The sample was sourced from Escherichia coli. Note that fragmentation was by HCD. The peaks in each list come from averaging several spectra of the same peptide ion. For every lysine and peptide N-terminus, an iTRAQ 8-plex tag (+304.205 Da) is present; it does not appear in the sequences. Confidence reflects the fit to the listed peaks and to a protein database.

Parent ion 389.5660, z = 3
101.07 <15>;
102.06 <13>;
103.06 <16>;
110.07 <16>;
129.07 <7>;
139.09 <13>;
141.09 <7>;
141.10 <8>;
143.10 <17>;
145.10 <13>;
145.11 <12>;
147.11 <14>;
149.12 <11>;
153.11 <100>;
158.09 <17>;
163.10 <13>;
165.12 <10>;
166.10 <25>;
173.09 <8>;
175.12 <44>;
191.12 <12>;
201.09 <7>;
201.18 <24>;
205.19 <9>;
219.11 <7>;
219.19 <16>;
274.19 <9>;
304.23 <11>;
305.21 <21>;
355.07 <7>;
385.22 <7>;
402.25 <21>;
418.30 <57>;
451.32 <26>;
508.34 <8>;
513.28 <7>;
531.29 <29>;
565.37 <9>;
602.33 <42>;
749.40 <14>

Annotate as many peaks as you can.
m/z 175.12: y1 +R
m/z 274.19: y2 +V
m/z 402.25: y3 +Q
m/z 531.29: y4 +E
m/z 602.33: y5 +A
m/z 749.40: y6 +F
m/z 418.30: b1 +L
m/z 565.37: b2 +F
m/z 158.09: y1-NH3
m/z 385.22: y3-NH3
m/z 513.28: y4-H2O
m/z 101.07: Imm-Q
m/z 102.06: Imm-E
m/z 305.21: cleaved tag

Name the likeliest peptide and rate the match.
LFAEQVR
Confidence: 0.99

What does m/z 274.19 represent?
The m/z 274.19 peak is y2, meaning the last 2 residues (VR), charge 1+.

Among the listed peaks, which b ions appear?
b1 and b2.

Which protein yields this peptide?
Pyruvate dehydrogenase E1 component (aceE, P0AFG8), residues 807 to 813.

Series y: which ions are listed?
y1, y2, y3, y4, y5 and y6.